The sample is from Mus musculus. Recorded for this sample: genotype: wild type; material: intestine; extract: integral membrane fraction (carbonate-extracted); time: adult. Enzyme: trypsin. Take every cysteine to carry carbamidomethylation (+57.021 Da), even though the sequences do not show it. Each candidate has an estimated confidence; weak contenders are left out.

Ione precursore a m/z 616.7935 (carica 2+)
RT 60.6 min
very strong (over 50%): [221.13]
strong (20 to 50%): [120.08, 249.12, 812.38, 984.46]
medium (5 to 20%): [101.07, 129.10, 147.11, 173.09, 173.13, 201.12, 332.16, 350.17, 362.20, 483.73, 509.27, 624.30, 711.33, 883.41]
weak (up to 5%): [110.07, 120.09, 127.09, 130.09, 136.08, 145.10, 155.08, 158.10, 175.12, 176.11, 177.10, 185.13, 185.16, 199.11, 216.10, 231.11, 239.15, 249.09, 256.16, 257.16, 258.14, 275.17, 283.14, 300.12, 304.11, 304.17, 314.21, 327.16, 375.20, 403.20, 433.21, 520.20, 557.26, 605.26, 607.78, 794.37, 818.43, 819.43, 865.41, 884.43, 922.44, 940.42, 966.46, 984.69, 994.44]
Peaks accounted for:
221.13  a2+
984.46  y9+
812.38  y7+
249.12  b2+
120.08  imm F
883.41  y8+
509.27  y4+
711.33  y6+
362.20  y3+
129.10  y1-H2O+
101.07  imm Q
332.16  b3-H2O+
483.73  y9-H2O++
147.11  y1+
173.09  internal TA
350.17  b3+
624.30  y5+
145.10  internal TA-CO
966.46  y9-H2O+
258.14  y2-NH3+
275.17  y2+
155.08  internal TA-H2O
403.20  b4-H2O+
865.41  y8-H2O+
130.09  y1-NH3+
257.16  y2-H2O+
557.26  y10-H2O++
794.37  y7-H2O+
433.21  y8-H2O++
607.78  prec-H2O++
231.11  b2-H2O+
216.10  internal SQ
304.11  internal TSD
Leading candidate: TFTATSDFSQK
Estimated probability: 99%
Molecular formula: C54H81N13O20
Precursor mass error: +0.3 ppm
Intensity explained: 82%
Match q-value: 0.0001
Precursor neutral mass: 1231.572 Da